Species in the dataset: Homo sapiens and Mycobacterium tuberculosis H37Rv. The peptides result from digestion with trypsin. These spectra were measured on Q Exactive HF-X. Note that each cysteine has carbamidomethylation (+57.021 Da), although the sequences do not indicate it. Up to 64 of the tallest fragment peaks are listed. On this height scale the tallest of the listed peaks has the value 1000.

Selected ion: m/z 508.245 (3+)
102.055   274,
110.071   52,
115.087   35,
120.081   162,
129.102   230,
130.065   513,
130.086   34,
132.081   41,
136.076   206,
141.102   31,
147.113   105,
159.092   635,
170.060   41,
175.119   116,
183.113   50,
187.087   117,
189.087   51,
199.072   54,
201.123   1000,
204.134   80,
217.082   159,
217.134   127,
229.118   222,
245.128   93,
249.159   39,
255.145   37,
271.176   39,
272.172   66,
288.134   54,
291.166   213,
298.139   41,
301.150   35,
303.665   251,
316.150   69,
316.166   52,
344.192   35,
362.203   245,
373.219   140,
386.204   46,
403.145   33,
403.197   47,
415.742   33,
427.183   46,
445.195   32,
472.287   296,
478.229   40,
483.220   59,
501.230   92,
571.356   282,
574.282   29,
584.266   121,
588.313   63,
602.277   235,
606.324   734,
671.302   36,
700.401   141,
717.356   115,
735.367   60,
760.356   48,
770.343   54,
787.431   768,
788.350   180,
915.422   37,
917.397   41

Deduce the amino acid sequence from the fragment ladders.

The precursor ion (m/z 508.245, charge 3+) has a neutral mass of 1521.713 Da.

Here is the y series, read from the C-terminus and starting from water plus a proton (19.018):
y1 147.113: +128.095 = K
y2 204.134: +57.021 = G
y3 291.166: +87.032 = S
y4 362.203: +71.037 = A
y6 606.324: +244.121 = a mass that would fit F + P, or L/I + M
y7 735.367: +129.043 = E
Last y ion to whole peptide (MH+): 787.35 = an unread stretch

In the b series, reading runs from the N-terminus and begins at a proton (1.007):
b 271.176: +270.169 = an unread stretch
b 386.204: +115.028 = D
b 501.230: +115.026 = D
b 602.277: +101.047 = T
b 788.350: +186.073 = W
b 917.397: +129.047 = E

So far the sequence reads [gap 270.169]DDTWE[gap 244.121]ASGK, with masses in place of the unread parts.

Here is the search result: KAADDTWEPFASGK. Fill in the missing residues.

KAA accounts for the 270.169 gap (calc. 270.169).
PF accounts for the 244.121 gap (calc. 244.121).
The whole peptide comes to 1521.710 Da, against 1521.713 measured.

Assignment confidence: confident
Matched peaks:
102.055	immonium E
120.081	immonium F
129.102	y1-H2O
130.086	y1-NH3
147.113	y1
159.092	immonium W
183.113	b2-NH3
204.134	y2
271.176	b3
291.166	y3
303.665	y6^2
316.166	int PFA
344.192	y4-H2O
362.203	y4
386.204	b4
403.145	int ADDT
403.197	int PFAS
483.220	b5-H2O
501.230	b5
574.282	a6
584.266	b6-H2O
588.313	y6-H2O
602.277	b6
606.324	y6
717.356	y7-H2O
735.367	y7
760.356	a7
770.343	b7-H2O
788.350	b7
917.397	b8
Further peaks fit a co-eluting peptide: DISEVVTPR (2+), giving y1 175.119, b2 229.118, y2 272.172, b3 316.150, y3 373.219, b4 445.195, y4 472.287, y5 571.356, y6 700.401, y7 787.431